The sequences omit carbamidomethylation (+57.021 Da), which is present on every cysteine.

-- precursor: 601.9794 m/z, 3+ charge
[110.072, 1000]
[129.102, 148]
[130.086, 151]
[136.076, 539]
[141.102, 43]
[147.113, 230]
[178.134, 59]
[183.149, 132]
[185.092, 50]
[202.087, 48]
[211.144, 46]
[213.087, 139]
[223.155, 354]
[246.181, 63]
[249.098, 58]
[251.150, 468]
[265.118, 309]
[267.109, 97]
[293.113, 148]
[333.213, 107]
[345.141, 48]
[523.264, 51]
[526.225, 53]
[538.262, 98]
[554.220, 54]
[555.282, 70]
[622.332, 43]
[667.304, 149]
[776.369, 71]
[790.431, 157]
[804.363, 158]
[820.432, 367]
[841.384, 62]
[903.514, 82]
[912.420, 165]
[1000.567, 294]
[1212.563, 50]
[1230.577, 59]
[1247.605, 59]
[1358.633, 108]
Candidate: HLTADEHPLSEQISVK (secure)
Modified residues: none; Elemental formula: C78H126N22O27; Calculated monoisotopic mass: 1802.9163 Da; Bonds covered: 11 of 15; Observed mass: 1802.916 Da; Order not fixed by the main ion series: H1-L2, T3-D5, S10-E11
Explained peaks: 110.072: immonium H | 129.102: y1-H2O | 130.086: y1-NH3 | 147.113: y1 | 183.149: internal-PL-CO | 211.144: internal-PL | 223.155: a2 | 246.181: y2 | 249.098: internal-EH-H2O | 251.150: b2 | 267.109: internal-EH | 333.213: y3 | 345.141: internal-SEQ | 538.262: b5 | 667.304: b6 | 776.369: a7 | 790.431: y7 | 804.363: b7 | 903.514: y8 | 1000.567: y9 | 1212.563: b11-H2O | 1230.577: b11 | 1358.633: b12

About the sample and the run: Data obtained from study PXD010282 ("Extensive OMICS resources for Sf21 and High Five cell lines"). The study's record names Spodoptera frugiperda and Trichoplusia ni. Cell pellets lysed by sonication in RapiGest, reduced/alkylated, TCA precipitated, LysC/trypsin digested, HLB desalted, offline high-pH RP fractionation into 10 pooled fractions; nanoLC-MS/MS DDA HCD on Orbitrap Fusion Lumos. Sample details: strain: Sf21; material: cells; extract: tryptic peptides, high pH reversed-phase prefractionated; method: MaxQuant Andromeda peak list, HCD FTMS. Proteins were subjected to digestion with trypsin. Fragment m/z values are singly charged equivalents where a charge could be assigned, and as recorded otherwise.